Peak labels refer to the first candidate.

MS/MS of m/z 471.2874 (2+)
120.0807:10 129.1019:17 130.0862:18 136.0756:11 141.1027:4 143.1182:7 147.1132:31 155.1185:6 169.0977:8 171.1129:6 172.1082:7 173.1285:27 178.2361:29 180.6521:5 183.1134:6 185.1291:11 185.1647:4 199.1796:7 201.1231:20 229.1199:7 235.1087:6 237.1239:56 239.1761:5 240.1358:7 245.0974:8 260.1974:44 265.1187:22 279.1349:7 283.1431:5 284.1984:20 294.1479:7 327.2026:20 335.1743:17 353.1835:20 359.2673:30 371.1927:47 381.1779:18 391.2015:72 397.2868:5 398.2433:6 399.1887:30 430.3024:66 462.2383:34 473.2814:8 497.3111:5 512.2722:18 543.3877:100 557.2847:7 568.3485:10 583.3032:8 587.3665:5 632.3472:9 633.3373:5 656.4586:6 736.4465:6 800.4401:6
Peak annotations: 543.39 y5; 430.30 y4; 371.19 a4; 260.20 y2; 147.11 y1; 359.27 y3; 399.19 b4; 284.20 int LAV; 130.09 y1-17; 512.27 b5; 381.18 b4-18; 129.10 y1-18
Call: (pyro)-ESSILAVLK (likely)

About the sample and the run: The study's record names Spodoptera frugiperda and Trichoplusia ni. Experimental condition: strain: High Five; material: cells; extract: tryptic peptides, high pH reversed-phase prefractionated; method: MaxQuant Andromeda peak list, HCD FTMS. The digesting enzyme was trypsin. The peak lists were processed by MaxQuant, which moves fragments of known charge to their 1+ m/z.